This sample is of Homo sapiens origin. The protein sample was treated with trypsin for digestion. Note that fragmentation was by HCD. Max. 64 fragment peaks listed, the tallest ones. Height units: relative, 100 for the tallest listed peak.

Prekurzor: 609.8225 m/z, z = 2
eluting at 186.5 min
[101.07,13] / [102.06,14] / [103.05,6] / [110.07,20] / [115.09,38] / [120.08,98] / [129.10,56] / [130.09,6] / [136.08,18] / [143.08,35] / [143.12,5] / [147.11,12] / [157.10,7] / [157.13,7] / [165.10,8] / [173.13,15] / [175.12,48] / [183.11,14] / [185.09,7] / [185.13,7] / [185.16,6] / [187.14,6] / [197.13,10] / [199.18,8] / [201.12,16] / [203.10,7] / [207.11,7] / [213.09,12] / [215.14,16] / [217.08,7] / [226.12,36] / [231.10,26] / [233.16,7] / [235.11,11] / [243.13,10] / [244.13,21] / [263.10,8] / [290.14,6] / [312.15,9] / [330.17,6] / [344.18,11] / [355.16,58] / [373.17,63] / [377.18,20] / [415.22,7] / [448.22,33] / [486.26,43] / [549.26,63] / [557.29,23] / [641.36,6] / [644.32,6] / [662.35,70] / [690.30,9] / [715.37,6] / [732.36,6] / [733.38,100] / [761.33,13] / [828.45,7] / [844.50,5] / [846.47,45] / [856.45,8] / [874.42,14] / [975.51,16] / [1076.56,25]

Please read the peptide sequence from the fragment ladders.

The precursor ion at m/z 609.8225 carries charge 2+, so its neutral mass is 1217.630 Da.

Starting from water plus a proton (19.018), the y series reads from the C-terminus:
y1 175.12: +156.10 = R
y2 290.14: +115.02 = D
y3 377.18: +87.04 = S
y4 448.22: +71.04 = A
y5 549.26: +101.04 = T
y6 662.35: +113.09 = L/I
y7 733.38: +71.03 = A
y8 846.47: +113.09 = L/I
y9 975.51: +129.04 = E
y10 1076.56: +101.05 = T
From the last y ion up to MH+: 142.08 = maybe A + A

Here is the b series, read from the N-terminus and starting from a proton (1.007):
b ion 143.08: +142.07 = maybe A + A
b ion 244.13: +101.05 = T
b ion 373.17: +129.04 = E
b ion 486.26: +113.09 = L/I
b ion 557.29: +71.03 = A

So far the sequence reads <gap 142.07>TELALTASDR, with masses in place of the unread parts. Mass does not tell L from I, so L stands for either.

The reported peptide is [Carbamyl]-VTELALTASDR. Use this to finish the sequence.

142.07: [Carbamyl]-V, 142.074 by calculation
Total: 1217.625 Da calculated, 1217.630 Da from the precursor.

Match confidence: secure
Labelled peaks:
m/z 102.06: imm E
m/z 115.09: a(1)
m/z 143.08: b(1)
m/z 157.13: int LA-CO
m/z 175.12: y(1)
m/z 185.13: int LA
m/z 187.14: int LT-CO
m/z 197.13: int LT-H2O
m/z 203.10: int TE-CO
m/z 213.09: int TE-H2O
m/z 215.14: int LT
m/z 226.12: b(2)-H2O
m/z 231.10: int TE
m/z 243.13: int EL
m/z 244.13: b(2)
m/z 290.14: y(2)
m/z 344.18: int TEL
m/z 355.16: b(3)-H2O
m/z 373.17: b(3)
m/z 377.18: y(3)
m/z 415.22: int TELA
m/z 448.22: y(4)
m/z 486.26: b(4)
m/z 549.26: y(5)
m/z 557.29: b(5)
m/z 662.35: y(6)
m/z 715.37: y(7)-H2O
m/z 733.38: y(7)
m/z 846.47: y(8)
m/z 975.51: y(9)
m/z 1076.56: y(10)